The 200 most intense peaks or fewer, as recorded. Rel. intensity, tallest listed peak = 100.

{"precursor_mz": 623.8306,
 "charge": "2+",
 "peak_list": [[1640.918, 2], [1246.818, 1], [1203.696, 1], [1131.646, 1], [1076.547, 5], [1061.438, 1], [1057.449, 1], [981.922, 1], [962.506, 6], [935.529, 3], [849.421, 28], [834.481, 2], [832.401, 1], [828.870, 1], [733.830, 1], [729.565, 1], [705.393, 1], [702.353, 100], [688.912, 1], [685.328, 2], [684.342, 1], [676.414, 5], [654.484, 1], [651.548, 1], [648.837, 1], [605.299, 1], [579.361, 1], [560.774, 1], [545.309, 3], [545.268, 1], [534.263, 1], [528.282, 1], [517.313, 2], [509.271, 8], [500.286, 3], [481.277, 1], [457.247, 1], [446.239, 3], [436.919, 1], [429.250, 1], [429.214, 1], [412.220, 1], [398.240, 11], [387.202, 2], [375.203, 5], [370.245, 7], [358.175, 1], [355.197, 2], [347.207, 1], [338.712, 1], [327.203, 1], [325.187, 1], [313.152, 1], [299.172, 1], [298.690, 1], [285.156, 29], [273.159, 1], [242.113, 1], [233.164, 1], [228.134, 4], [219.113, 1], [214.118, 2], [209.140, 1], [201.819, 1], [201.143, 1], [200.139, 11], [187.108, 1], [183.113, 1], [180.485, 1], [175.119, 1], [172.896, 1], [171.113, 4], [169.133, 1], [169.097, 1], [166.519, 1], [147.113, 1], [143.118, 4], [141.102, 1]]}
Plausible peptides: {"AVNLFPAGTNSR": "fairly confident"}
Modified residues: none
Chemical formula: C54H87N17O17
Theoretical neutral mass: 1245.6466 Da
Error: +0.1 ppm
Explained intensity: 82%
Protein: DnaJ homolog subfamily C member 2 (Dnajc2, P54103)
Position in protein: 465-476
Marked peaks:
| m/z | ion |
|---|---|
| 175.12 | y1 |
| 534.26 | y5 |
| 605.30 | y6 |
| 702.35 | y7 |
| 849.42 | y8 |
| 962.51 | y9 |
| 1076.55 | y10 |
| 171.11 | b2 |
| 285.16 | b3 |
| 398.24 | b4 |
| 545.31 | b5 |
| 684.34 | y7-H2O |
| 685.33 | y7-NH3 |
| 832.40 | y8-NH3 |
| 528.28 | b5-NH3 |
| 143.12 | a2 |
| 370.25 | a4 |
| 517.31 | a5 |
| 141.10 | int. PA-CO |
| 169.10 | int. PA |
| 200.14 | int. NL-CO |
| 214.12 | int. VN |
| 228.13 | int. NL |
| 327.20 | int. VNL |
| 375.20 | int. NLF |
| 429.25 | int. LFPA |
| 201.14 | int. NL-CO isotope |

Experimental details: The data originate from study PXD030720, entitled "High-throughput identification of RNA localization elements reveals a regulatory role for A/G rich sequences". Sample species: Mus musculus. Sample details: material: RNA pull-down eluate from differentiated neuronal cell lysate; extract: desthiobiotinylated RNA affinity purification. The digesting enzyme was trypsin. Data acquired on Q Exactive HF. Fragment peaks have been charge-reduced to 1+ wherever their charge could be determined.